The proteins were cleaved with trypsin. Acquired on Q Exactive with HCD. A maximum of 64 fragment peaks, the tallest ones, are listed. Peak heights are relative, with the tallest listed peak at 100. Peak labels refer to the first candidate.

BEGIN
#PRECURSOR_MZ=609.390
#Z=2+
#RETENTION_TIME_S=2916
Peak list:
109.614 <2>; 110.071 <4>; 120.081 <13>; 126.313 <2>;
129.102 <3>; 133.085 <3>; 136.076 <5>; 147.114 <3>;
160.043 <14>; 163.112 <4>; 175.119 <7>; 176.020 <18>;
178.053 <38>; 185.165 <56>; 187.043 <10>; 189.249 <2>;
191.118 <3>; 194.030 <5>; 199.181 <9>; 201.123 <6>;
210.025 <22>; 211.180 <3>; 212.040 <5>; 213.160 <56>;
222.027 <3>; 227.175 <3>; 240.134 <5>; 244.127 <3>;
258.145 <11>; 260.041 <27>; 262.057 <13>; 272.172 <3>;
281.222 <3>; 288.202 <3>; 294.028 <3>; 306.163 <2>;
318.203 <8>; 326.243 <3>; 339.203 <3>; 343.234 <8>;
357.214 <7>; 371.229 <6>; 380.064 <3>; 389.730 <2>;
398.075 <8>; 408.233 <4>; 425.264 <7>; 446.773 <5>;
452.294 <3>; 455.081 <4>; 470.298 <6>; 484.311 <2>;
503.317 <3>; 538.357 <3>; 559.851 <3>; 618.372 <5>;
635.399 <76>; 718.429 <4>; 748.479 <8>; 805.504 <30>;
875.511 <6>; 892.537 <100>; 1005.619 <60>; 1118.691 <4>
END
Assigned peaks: {"y1+": 175.119, "y2+": 288.202, "y3+": 425.264, "y5+": 635.399, "y5++": 318.203, "y6+": 748.479, "y7+": 805.504, "y8+": 892.537, "y8++": 446.773, "y9+": 1005.619, "y9++": 503.317, "y10+": 1118.691, "y10++": 559.851, "b2+": 213.160, "b3+": 326.243, "b5+": 470.298, "y3-NH3+": 408.233, "y5-NH3+": 618.372, "y8-NH3+": 875.511, "a2+": 185.165, "int(LI-CO)": 199.181, "int(IS)": 201.123, "int(LI)": 227.175, "int(ISG-H2O)": 240.134, "int(ISG)": 258.145, "int(LISG)": 371.229, "imm(H)": 110.071}
Assignment: VLISGLPLHIR (99%)
Residues whose order the peaks leave open: P7-L8